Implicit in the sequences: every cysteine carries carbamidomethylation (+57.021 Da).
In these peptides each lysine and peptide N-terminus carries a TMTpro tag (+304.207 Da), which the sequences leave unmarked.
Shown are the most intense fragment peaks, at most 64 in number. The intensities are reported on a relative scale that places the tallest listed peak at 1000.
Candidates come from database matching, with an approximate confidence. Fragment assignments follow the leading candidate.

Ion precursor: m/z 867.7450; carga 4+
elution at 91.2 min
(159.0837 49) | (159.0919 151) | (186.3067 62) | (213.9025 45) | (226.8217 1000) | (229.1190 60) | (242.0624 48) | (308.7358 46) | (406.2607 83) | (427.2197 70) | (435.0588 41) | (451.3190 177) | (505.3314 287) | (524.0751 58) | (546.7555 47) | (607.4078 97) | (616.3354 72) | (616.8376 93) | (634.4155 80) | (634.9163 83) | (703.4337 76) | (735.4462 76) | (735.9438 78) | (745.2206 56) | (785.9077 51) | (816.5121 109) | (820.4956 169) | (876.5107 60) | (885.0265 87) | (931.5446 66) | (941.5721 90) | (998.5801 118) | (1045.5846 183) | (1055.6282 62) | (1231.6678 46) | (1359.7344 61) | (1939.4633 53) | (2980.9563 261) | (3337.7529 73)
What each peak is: Imm-W at 159.0919, internal LD at 229.1190, b1 at 406.2607, internal PTLD at 427.2197, y1 at 451.3190, b2 at 505.3314, y3 at 607.4078, y6(2+) at 634.4155, y6(2+) M+1 at 634.9163, b4 at 703.4337, y8(2+) at 735.4462, y8(2+) M+1 at 735.9438, b5 at 816.5121, y10(2+) at 820.4956, b6 at 931.5446, y13(2+) at 998.5801, b7 at 1045.5846, b8 at 1231.6678, b9 at 1359.7344
Match: TVPTLDNWQLDLQGISDKLDGVK
Chance of being right: 0.99
Error: +0.5 ppm | Cleavages seen: 14 of 22 | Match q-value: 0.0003

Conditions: Cleavage enzyme: trypsin. Source instrument: Orbitrap Fusion Lumos.